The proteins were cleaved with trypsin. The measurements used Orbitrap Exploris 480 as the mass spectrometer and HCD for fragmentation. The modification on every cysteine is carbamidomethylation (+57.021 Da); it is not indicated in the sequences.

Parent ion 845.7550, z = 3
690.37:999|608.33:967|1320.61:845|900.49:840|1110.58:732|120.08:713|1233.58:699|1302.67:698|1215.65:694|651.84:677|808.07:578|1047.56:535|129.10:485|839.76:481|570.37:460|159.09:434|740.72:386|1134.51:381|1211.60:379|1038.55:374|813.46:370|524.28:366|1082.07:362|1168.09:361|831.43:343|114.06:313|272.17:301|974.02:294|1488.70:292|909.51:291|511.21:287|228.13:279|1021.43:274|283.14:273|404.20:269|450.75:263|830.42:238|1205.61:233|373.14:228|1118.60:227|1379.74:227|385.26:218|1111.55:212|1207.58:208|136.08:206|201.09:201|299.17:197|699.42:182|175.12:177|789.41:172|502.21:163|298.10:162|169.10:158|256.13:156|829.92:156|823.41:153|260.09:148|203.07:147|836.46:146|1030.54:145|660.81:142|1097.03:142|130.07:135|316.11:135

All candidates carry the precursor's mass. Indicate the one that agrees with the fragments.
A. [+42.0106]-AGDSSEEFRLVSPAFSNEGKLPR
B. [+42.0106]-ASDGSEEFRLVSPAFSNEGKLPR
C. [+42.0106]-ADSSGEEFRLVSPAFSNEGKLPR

The peptide is [+42.0106]-ASDGSEEFRLVSPAFSNEGKLPR (B). The number of matched b and y ions is 29 for A, 32 for B and 29 for C.

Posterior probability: 99%
Ions assigned:
  114.06 b1
  120.08 imm F
  169.10 internal PA
  175.12 y1
  201.09 b2
  203.07 internal SD
  256.13 internal SPA
  260.09 internal SDG
  272.17 y2
  298.10 b3-H2O
  316.11 b3
  373.14 b4
  385.26 y3
  450.75 y8²⁺
  502.21 b9-H2O²⁺
  511.21 b9²⁺
  524.28 y9²⁺
  570.37 y5
  608.33 y11²⁺
  651.84 y12²⁺
  660.81 b12²⁺
  699.42 y6
  740.72 y20³⁺
  808.07 y22³⁺
  813.46 y7
  839.76 p-H2O³⁺
  900.49 y8
  909.51 y16²⁺
  974.02 y17²⁺
  1021.43 b9
  1030.54 y9-NH3
  1038.55 y18²⁺
  1047.56 y9
  1082.07 y19²⁺
  1110.58 y20²⁺
  1118.60 y10
  1134.51 b10
  1168.09 y21²⁺
  1211.60 y22²⁺
  1215.65 y11
  1233.58 b11
  1320.61 b12
  1488.70 b14